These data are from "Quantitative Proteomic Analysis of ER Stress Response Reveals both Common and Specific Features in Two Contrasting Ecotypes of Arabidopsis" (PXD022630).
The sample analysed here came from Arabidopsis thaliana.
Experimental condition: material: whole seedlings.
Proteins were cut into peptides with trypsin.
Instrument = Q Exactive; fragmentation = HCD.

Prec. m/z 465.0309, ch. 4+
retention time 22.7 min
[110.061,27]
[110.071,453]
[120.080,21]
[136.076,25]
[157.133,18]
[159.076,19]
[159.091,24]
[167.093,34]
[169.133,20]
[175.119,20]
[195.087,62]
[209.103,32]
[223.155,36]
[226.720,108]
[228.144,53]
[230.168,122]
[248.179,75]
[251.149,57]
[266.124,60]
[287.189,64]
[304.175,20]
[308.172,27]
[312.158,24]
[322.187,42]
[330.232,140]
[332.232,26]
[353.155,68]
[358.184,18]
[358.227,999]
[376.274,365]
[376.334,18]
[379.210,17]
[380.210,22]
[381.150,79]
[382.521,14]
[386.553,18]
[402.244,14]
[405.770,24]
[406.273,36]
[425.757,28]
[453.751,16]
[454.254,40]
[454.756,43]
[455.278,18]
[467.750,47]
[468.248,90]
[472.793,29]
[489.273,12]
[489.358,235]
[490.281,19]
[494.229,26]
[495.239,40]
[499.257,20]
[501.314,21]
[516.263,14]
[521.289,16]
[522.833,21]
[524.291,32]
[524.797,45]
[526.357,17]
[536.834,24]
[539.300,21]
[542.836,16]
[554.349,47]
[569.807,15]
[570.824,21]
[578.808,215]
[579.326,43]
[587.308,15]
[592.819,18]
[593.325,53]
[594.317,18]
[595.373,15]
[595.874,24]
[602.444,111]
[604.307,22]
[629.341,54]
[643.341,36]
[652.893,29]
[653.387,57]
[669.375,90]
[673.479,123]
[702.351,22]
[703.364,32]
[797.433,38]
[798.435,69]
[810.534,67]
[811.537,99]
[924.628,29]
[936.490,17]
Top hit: (tmt)-GAPVDAGHLHALLK(tmt)
P(correct): 99%
Modified residues: a TMT 6/10/11-plex tag on the N-terminus and a TMT 6/10/11-plex tag on K14
Mass error: -5.0 ppm
Intensity explained: 63%
Backbone bonds with an ion: 12 of 13
Peak identities:
376.274	y1
489.358	y2
602.444	y3
673.479	y4
810.534	y5
405.770	y5^2
287.189	b1
358.227	b2
455.278	b3
554.349	b4
669.375	b5
797.433	b7
467.750	b8^2
524.291	b9^2
592.819	b10^2
330.232	a2
526.357	a4
167.093	int GH-CO
195.087	int GH
209.103	int HA
223.155	int HL-CO
251.149	int HL
266.124	int AGH
308.172	int GHL
312.158	int PVD
322.187	int LHA
379.210	int AGHL
381.150	int DAGH
110.071	imm(H)
230.168	whole tag